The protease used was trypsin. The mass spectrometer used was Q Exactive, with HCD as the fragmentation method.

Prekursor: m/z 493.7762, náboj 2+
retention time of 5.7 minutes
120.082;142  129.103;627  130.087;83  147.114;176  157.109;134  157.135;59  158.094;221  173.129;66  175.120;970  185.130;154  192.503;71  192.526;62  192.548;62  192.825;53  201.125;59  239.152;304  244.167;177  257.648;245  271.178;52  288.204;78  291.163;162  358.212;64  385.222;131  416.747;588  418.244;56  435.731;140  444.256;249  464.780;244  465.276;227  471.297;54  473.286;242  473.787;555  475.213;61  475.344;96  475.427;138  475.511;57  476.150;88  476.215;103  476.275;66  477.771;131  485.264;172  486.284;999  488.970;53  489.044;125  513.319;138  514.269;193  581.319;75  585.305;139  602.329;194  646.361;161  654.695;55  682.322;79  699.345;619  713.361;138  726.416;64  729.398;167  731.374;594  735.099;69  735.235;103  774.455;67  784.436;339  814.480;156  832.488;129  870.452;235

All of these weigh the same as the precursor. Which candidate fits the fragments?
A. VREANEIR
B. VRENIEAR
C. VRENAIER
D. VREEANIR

D, i.e. VREEANIR. Count the b and y ions that match: 6 for A, 4 for B, 4 for C and 9 for D.

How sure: confident
Fragment annotation: y1-H2O at 157.109; y1-NH3 at 158.094; y1 at 175.120; b2-NH3 at 239.152; y2-NH3 at 271.178; y2 at 288.204; b3 at 385.222; y7-NH3^2 at 435.731; y4 at 473.286; parent-NH3^2 at 485.264; b4 at 514.269; b5 at 585.305; y5 at 602.329; b6-NH3 at 682.322; b6 at 699.345; y6-H2O at 713.361; y6 at 731.374; y7-NH3 at 870.452